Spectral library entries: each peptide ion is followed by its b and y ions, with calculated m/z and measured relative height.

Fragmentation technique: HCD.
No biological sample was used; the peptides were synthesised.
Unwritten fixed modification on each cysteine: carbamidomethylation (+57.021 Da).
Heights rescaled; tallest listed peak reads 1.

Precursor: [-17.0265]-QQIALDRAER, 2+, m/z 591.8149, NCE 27
-----
- 1008.511 (1.00) (b_9)
- 175.119 (0.94) (y_1)
- 424.219 (0.46) (b_4)
- 353.182 (0.44) (b_3)
- 531.300 (0.25) (y_4)
- 240.098 (0.17) (b_2)
- 375.199 (0.17) (y_3)
- 472.270 (0.13) (y_8^2)
- 415.728 (0.12) (y_7^2)
- 323.667 (0.08) (y_5^2)
- 879.468 (0.08) (b_8)
- 380.209 (0.06) (y_6^2)
- 646.327 (0.06) (y_5)
- 808.431 (0.06) (b_7)
-----

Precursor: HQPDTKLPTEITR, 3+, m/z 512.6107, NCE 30
-----
- 716.394 (1.00) (y_6)
- 358.701 (0.45) (y_6^2)
- 266.125 (0.43) (b_2)
- 635.854 (0.28) (y_11^2)
- 619.341 (0.16) (y_5)
- 829.478 (0.16) (y_7)
- 410.719 (0.12) (b_7^2)
- 707.347 (0.11) (b_6)
- 478.204 (0.09) (b_4)
- 175.119 (0.08) (y_1)
- 518.293 (0.08) (y_4)
- 529.814 (0.08) (y_9^2)
- 579.252 (0.06) (b_5)
- 415.243 (0.05) (y_7^2)
- 389.251 (0.04) (y_3)
- 820.431 (0.04) (b_7)
- 276.167 (0.02) (y_2)
- 354.177 (0.02) (b_6^2)
- 957.573 (0.02) (y_8)
- 509.769 (0.01) (b_9^2)
- 587.327 (0.01) (y_10^2)
- 1058.620 (0.01) (y_9)
-----

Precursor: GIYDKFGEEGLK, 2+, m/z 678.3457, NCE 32
-----
- 779.393 (1.00) (y_7)
- 593.293 (0.78) (y_10^2)
- 1022.515 (0.61) (y_9)
- 1185.579 (0.56) (y_10)
- 632.325 (0.50) (y_6)
- 907.488 (0.44) (y_8)
- 147.113 (0.40) (y_1)
- 454.248 (0.25) (y_8^2)
- 171.113 (0.23) (b_2)
- 317.218 (0.22) (y_3)
- 446.261 (0.22) (y_4)
- 511.761 (0.20) (y_9^2)
- 724.366 (0.14) (b_6)
- 1039.473 (0.14) (b_9)
- 1096.495 (0.10) (b_10)
- 260.197 (0.09) (y_2)
- 334.176 (0.08) (b_3)
- 1209.579 (0.08) (b_11)
- 449.203 (0.07) (b_4)
- 575.304 (0.07) (y_5)
- 649.835 (0.06) (y_11^2)
- 605.293 (0.03) (b_11^2)
- 391.198 (0.02) (b_7^2)
-----

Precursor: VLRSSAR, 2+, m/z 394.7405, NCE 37
-----
- 175.119 (1.00) (y_1)
- 420.220 (0.46) (y_4)
- 543.325 (0.12) (b_5)
- 345.206 (0.10) (y_6^2)
- 369.261 (0.10) (b_3)
- 213.160 (0.09) (b_2)
- 614.362 (0.09) (b_6)
- 288.664 (0.07) (y_5^2)
- 333.188 (0.07) (y_3)
-----

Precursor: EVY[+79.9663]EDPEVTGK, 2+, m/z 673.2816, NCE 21
-----
- 305.182 (1.00) (y_3)
- 630.346 (0.77) (y_6)
- 745.373 (0.41) (y_7)
- 1117.445 (0.33) (y_9)
- 204.134 (0.31) (y_2)
- 874.415 (0.21) (y_8)
- 404.250 (0.19) (y_4)
- 559.226 (0.19) (y_9^2)
- 229.118 (0.11) (b_2)
- 608.760 (0.09) (y_10^2)
- 716.217 (0.08) (b_5)
- 147.113 (0.04) (y_1)
- 813.270 (0.04) (b_6)
- 533.293 (0.03) (y_5)
- 1041.381 (0.03) (b_8)
- 1216.513 (0.03) (y_10)
-----

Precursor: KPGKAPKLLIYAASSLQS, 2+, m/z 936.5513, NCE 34
-----
- 676.427 (1.00) (b_13^2)
- 1046.708 (0.63) (b_10)
- 234.108 (0.59) (y_2)
- 640.908 (0.59) (b_12^2)
- 226.155 (0.52) (b_2)
- 933.624 (0.46) (b_9)
- 763.459 (0.44) (b_15^2)
- 482.309 (0.42) (b_5)
- 719.943 (0.42) (b_14^2)
- 605.390 (0.38) (b_11^2)
- 283.176 (0.34) (b_3)
- 1280.809 (0.34) (b_12)
- 411.271 (0.31) (b_4)
- 1351.846 (0.31) (b_13)
- 820.540 (0.27) (b_8)
- 1209.772 (0.26) (b_11)
- 884.030 (0.24) (b_17^2)
- 820.001 (0.21) (b_16^2)
- 1638.994 (0.20) (b_16)
- 467.316 (0.19) (b_9^2)
- 523.858 (0.18) (b_10^2)
- 1438.878 (0.17) (b_14)
- 707.456 (0.14) (b_7)
- 106.050 (0.13) (y_1)
- 347.193 (0.13) (y_3)
- 434.225 (0.11) (y_4)
- 521.257 (0.11) (y_5)
-----

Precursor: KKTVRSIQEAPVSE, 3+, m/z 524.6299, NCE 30
-----
- 571.338 (1.00) (b_10^2)
- 235.092 (0.92) (y_2)
- 669.399 (0.91) (b_12^2)
- 619.864 (0.61) (b_11^2)
- 148.060 (0.57) (y_1)
- 712.915 (0.25) (b_13^2)
- 129.102 (0.13) (b_2^2)
- 535.819 (0.13) (b_9^2)
- 1141.669 (0.10) (b_10)
- 431.214 (0.05) (y_4)
- 471.298 (0.04) (b_8^2)
- 1070.632 (0.03) (b_9)
- 257.197 (0.02) (b_2)
- 813.531 (0.02) (b_7)
-----

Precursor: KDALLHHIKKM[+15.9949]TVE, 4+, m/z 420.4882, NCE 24
-----
- 148.060 (1.00) (y_1)
- 511.297 (0.94) (b_13^3)
- 517.617 (0.39) (y_13^3)
- 501.276 (0.33) (y_8^2)
- 569.805 (0.22) (y_9^2)
- 428.250 (0.17) (b_4)
- 528.819 (0.17) (b_9^2)
- 380.206 (0.11) (y_9^3)
- 408.230 (0.11) (b_7^2)
- 478.275 (0.11) (b_12^3)
- 479.275 (0.11) (y_12^3)
- 339.700 (0.06) (b_6^2)
- 541.334 (0.06) (b_5)
- 626.348 (0.06) (y_10^2)
- 678.393 (0.06) (b_6)
-----

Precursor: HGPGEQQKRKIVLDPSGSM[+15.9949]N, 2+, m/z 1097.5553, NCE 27
-----
- 608.234 (1.00) (y_6)
- 1586.876 (0.52) (b_14)
- 1029.026 (0.21) (y_19^2)
- 793.942 (0.15) (b_14^2)
- 1000.515 (0.14) (y_18^2)
- 1031.529 (0.09) (b_19^2)
- 723.261 (0.08) (y_7)
- 1259.697 (0.05) (b_11)
- 1358.765 (0.05) (b_12)
- 1471.849 (0.05) (b_13)
- 914.495 (0.04) (b_17^2)
- 958.011 (0.04) (b_18^2)
- 511.182 (0.03) (y_5)
- 885.984 (0.03) (b_16^2)
- 280.096 (0.02) (y_2)
- 424.150 (0.02) (y_4)
- 478.204 (0.02) (b_5)
- 836.345 (0.02) (y_8)
-----

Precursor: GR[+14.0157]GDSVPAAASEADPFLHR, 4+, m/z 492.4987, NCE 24
-----
- 461.233 (1.00) (y_13^3)
- 691.347 (0.78) (y_13^2)
- 586.294 (0.75) (b_6)
- 335.195 (0.33) (y_5^2)
- 607.302 (0.26) (y_11^2)
- 669.383 (0.26) (y_5)
- 487.226 (0.23) (b_5)
- 642.820 (0.18) (y_12^2)
- 571.783 (0.14) (y_10^2)
- 536.265 (0.11) (y_9^2)
- 342.177 (0.08) (b_7^2)
- 855.447 (0.07) (y_7)
- 413.214 (0.06) (b_9^2)
- 425.262 (0.06) (y_3)
- 312.178 (0.05) (y_2)
- 754.384 (0.05) (b_8)
- 1071.522 (0.05) (y_9)
- 400.194 (0.04) (b_4)
- 598.292 (0.04) (b_18^3)
- 784.410 (0.04) (y_6)
- 392.709 (0.03) (y_6^2)
- 175.119 (0.02) (y_1)
- 293.651 (0.02) (b_6^2)
- 377.696 (0.02) (b_8^2)
- 428.227 (0.02) (y_7^2)
- 984.490 (0.02) (y_8)
- 825.421 (0.01) (b_9)
- 1142.559 (0.01) (y_10)
-----

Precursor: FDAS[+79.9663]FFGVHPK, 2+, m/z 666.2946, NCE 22
-----
- 244.166 (1.00) (y_2)
- 684.383 (0.87) (y_6)
- 537.314 (0.80) (y_5)
- 381.224 (0.79) (y_3)
- 535.247 (0.75) (y_9^2)
- 1088.424 (0.70) (b_9)
- 263.103 (0.52) (b_2)
- 831.451 (0.33) (y_7)
- 334.140 (0.30) (b_3)
- 592.760 (0.30) (y_10^2)
- 998.450 (0.30) (y_8)
- 1069.487 (0.15) (y_9)
- 480.293 (0.09) (y_4)
- 499.728 (0.07) (y_8^2)
- 501.138 (0.06) (b_4)
- 795.275 (0.06) (b_6)
- 648.207 (0.05) (b_5)
- 147.113 (0.04) (y_1)
-----

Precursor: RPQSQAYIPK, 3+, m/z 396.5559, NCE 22
-----
- 244.166 (1.00) (y_2)
- 254.161 (0.85) (b_2)
- 591.350 (0.67) (y_5)
- 520.313 (0.41) (y_4)
- 382.220 (0.36) (b_3)
- 597.310 (0.29) (b_5)
- 357.250 (0.25) (y_3)
- 469.252 (0.20) (b_4)
- 668.347 (0.16) (b_6)
- 334.677 (0.14) (b_6^2)
- 191.614 (0.12) (b_3^2)
- 299.159 (0.12) (b_5^2)
- 260.660 (0.07) (y_4^2)
- 147.113 (0.06) (y_1)
- 719.409 (0.06) (y_6)
- 831.411 (0.06) (b_7)
- 296.179 (0.05) (y_5^2)
- 235.130 (0.04) (b_4^2)
- 806.441 (0.04) (y_7)
- 416.209 (0.03) (b_7^2)
- 360.208 (0.02) (y_6^2)
- 403.724 (0.02) (y_7^2)
-----

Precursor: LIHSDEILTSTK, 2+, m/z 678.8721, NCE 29
-----
- 565.788 (1.00) (y_10^2)
- 566.293 (0.42) (b_5)
- 993.510 (0.24) (y_9)
- 364.234 (0.15) (b_3)
- 1130.569 (0.12) (y_10)
- 622.330 (0.09) (y_11^2)
- 906.478 (0.05) (y_8)
- 335.193 (0.04) (y_3)
- 436.240 (0.04) (y_4)
- 695.336 (0.04) (b_6)
- 147.113 (0.03) (y_1)
- 248.160 (0.03) (y_2)
- 549.324 (0.03) (y_5)
- 808.420 (0.03) (b_7)
- 227.175 (0.02) (b_2)
- 451.266 (0.02) (b_4)
- 791.451 (0.02) (y_7)
- 921.504 (0.02) (b_8)
- 662.408 (0.01) (y_6)
-----